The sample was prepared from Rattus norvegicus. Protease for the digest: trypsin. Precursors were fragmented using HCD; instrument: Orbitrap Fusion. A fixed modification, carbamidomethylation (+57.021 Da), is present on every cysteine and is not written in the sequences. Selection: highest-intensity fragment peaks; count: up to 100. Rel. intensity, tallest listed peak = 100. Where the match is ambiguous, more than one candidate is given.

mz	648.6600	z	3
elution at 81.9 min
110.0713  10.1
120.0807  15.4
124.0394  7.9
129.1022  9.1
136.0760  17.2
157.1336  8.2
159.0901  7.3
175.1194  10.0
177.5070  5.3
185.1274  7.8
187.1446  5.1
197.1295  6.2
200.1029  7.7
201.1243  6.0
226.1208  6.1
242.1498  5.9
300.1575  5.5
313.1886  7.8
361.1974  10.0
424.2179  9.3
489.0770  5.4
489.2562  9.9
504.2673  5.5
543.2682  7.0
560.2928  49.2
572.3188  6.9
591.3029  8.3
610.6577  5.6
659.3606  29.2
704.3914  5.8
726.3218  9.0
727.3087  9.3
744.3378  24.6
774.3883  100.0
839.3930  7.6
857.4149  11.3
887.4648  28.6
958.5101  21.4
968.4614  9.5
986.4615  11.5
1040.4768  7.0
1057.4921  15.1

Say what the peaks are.
- 175.12: y1
- 361.20: y2
- 489.26: y3
- 560.29: y4
- 659.36: y5
- 774.39: y6
- 887.46: y7
- 958.51: y8
- 242.15: b2
- 313.19: b3
- 744.34: b7
- 857.41: b8
- 986.46: b9
- 1057.49: b10
- 543.27: y4-NH3
- 424.22: b4-NH3
- 726.32: b7-H2O
- 727.31: b7-NH3
- 1040.48: b10-NH3
- 157.13: internal-LA-CO
- 185.13: internal-LA
- 200.10: internal-AQ
- 300.16: internal-AID
- 159.09: imm. W

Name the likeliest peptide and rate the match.
QLAQMGDLEAIDVAQWR
Confidence: almost certain, 99%
Runners-up: none in contention